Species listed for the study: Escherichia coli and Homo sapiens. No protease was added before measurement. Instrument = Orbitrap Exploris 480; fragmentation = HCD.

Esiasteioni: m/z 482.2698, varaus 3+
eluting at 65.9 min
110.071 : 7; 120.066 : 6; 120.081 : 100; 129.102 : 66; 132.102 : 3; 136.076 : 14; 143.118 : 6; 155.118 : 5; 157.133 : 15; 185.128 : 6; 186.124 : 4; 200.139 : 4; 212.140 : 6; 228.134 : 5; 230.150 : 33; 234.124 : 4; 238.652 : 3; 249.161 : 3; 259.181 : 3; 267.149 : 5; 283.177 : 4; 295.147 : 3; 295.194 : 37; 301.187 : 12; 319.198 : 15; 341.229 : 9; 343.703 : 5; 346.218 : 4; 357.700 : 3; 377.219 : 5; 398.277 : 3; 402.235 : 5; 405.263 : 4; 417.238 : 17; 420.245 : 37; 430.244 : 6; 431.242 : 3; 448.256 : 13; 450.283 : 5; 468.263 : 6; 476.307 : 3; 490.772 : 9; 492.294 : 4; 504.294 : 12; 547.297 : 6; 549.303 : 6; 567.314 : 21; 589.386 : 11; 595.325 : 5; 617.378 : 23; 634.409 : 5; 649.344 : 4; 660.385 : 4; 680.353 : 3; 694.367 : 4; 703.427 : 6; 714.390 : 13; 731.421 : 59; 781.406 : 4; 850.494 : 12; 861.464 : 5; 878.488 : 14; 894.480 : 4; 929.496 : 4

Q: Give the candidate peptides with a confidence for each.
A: ALRYLNFFTKAT, almost certain, 99%

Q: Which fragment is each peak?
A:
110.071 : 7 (?); 120.066 : 6 (y1); 120.081 : 100 (immonium F); 129.102 : 66 (?); 132.102 : 3 (?); 136.076 : 14 (immonium Y); 143.118 : 6 (?); 155.118 : 5 (?); 157.133 : 15 (a2); 185.128 : 6 (b2); 186.124 : 4 (?); 200.139 : 4 (int. KA); 212.140 : 6 (int. TK-H2O); 228.134 : 5 (int. LN); 230.150 : 33 (int. TK); 234.124 : 4 (?); 238.652 : 3 (?); 249.161 : 3 (?); 259.181 : 3 (?); 267.149 : 5 (?); 283.177 : 4 (?); 295.147 : 3 (?); 295.194 : 37 (?); 301.187 : 12 (y3-H2O); 319.198 : 15 (y3); 341.229 : 9 (b3); 343.703 : 5 (?); 346.218 : 4 (?); 357.700 : 3 (?); 377.219 : 5 (int. FTK); 398.277 : 3 (?); 402.235 : 5 (y4-H2O); 405.263 : 4 (?); 417.238 : 17 (?); 420.245 : 37 (y4); 430.244 : 6 (?); 431.242 : 3 (?); 448.256 : 13 (int. FTKA); 450.283 : 5 (?); 468.263 : 6 (?); 476.307 : 3 (?); 490.772 : 9 (?); 492.294 : 4 (?); 504.294 : 12 (b4); 547.297 : 6 (int. RYLN); 549.303 : 6 (y5-H2O); 567.314 : 21 (y5); 589.386 : 11 (a5); 595.325 : 5 (?); 617.378 : 23 (b5); 634.409 : 5 (?); 649.344 : 4 (?); 660.385 : 4 (?); 680.353 : 3 (?); 694.367 : 4 (?); 703.427 : 6 (a6); 714.390 : 13 (y6); 731.421 : 59 (b6); 781.406 : 4 (?); 850.494 : 12 (a7); 861.464 : 5 (b7-NH3); 878.488 : 14 (b7); 894.480 : 4 (?); 929.496 : 4 (?)

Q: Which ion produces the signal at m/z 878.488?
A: Assignment for m/z 878.488: b7, i.e. the first 7 residues (ALRYLNF), charge 1+.

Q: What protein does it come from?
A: Proliferating cell nuclear antigen (PCNA, P12004, Homo sapiens), residues 208 to 219.